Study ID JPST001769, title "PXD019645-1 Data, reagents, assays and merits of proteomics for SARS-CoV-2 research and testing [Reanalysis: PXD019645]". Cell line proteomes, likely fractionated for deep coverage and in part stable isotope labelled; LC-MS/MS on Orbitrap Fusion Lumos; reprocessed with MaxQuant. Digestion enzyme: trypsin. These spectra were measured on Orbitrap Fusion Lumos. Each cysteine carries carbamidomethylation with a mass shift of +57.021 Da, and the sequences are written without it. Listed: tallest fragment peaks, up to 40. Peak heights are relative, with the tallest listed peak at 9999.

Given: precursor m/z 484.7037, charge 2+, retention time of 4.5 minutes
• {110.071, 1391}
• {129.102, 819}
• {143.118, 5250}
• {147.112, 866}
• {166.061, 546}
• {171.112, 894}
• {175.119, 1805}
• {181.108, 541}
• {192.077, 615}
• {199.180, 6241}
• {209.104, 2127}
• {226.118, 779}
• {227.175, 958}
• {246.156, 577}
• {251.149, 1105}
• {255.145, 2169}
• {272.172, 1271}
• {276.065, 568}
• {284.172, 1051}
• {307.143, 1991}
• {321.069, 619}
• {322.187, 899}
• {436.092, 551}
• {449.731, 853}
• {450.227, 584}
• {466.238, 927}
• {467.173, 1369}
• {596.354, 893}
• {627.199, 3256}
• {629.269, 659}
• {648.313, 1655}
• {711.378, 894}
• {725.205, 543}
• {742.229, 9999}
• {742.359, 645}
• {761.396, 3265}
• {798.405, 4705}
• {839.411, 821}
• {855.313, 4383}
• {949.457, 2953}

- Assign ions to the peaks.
  y5 at 742.229, a2 at 199.180, y6 at 855.313, y4 at 627.199, y2 at 307.143, y3 at 467.173, b2 at 227.175, y1 at 147.112, y1-H2O at 129.102, CC internal at 321.069, DC internal at 276.065, DCC internal at 436.092, y5-NH3 at 725.205

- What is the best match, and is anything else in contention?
  - LLDCCCK, probability 0.99

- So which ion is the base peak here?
  You are looking at y5 at m/z 742.229, which corresponds to the last 5 residues (DCCCK), charge 1+.

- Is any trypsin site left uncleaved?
  No missed cleavages.

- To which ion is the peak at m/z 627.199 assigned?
  m/z 627.199: y4, the last 4 residues (CCCK), charge 1+.

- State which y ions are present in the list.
  y1, y2, y3, y4, y5 and y6.